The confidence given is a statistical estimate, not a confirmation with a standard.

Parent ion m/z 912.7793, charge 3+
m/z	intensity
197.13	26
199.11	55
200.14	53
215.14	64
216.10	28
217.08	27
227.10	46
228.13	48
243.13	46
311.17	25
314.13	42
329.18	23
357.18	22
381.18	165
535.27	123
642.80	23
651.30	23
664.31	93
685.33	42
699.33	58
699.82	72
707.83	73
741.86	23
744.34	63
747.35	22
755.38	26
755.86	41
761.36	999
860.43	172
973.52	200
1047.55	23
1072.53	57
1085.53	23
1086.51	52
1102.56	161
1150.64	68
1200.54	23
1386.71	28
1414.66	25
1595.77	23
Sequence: no reliable match

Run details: Species of origin: Homo sapiens. Sample details: strain: UM-UC-3; material: cultured cells; genotype: HDAC5 overexpression (lentiviral); health: urothelial carcinoma; medium: DMEM GlutaMAX with 10% fetal calf serum. Proteins were cut into peptides with trypsin. Instrument = Q Exactive; fragmentation = HCD.